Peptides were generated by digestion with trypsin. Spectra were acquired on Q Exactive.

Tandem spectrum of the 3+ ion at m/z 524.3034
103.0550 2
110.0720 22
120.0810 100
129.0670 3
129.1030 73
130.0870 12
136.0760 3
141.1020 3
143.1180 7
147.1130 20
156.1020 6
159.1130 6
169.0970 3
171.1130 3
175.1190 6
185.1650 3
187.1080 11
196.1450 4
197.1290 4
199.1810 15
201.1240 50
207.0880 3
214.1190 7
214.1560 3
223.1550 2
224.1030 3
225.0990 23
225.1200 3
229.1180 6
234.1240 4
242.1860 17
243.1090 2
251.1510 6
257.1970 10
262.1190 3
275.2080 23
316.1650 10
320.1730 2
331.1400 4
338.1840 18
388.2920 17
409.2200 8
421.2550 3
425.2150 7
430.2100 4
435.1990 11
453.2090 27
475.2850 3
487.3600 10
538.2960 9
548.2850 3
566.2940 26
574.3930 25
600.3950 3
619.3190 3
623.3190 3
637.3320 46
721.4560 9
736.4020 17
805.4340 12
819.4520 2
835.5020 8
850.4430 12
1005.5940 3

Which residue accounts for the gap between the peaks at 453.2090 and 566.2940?
It works out to 113.0850, which fits leucine or isoleucine (L/I) (residue mass 113.0841).

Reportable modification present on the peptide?
No modifications to list.

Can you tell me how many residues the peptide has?
14 residues in total.

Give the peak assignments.
147.11 is y(1) +K, 275.21 is y(2) +K, 388.29 is y(3) +I, 487.36 is y(4) +V, 574.39 is y(5) +S, 721.46 is y(6) +F, 835.50 is y(7) +N, 229.12 is b(2) +DL, 453.21 is b(4) +SH, 566.29 is b(5) +I, 637.33 is b(6) +A, 736.40 is b(7) +V, 850.44 is b(8) +N, 129.10 is y(1)-H2O, 130.09 is y(1)-NH3, 257.20 is y(2)-H2O, 435.20 is b(4)-H2O, 548.29 is b(5)-H2O, 619.32 is b(6)-H2O, 201.12 is a(2), 425.22 is a(4), 538.30 is a(5), 143.12 is int AV-CO, 159.11 is int SV-CO, 169.10 is int SV-H2O, 171.11 is int AV, 187.11 is int SV, 207.09 is int SH-H2O, 214.12 is int VN, 223.16 is int HI-CO, 225.10 is int SH, 234.12 is int NF-CO, 242.19 is int IK, 251.15 is int HI, 262.12 is int NF, 320.17 is int LSH-H2O, 338.18 is int LSH, 409.22 is int SHIA, 421.26 is int HIAV, 110.07 is imm(H), 120.08 is imm(F)

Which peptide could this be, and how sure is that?
1. DLSHIAVNFSVIKK | very high

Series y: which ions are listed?
y1, y2, y3, y4, y5, y6 and y7.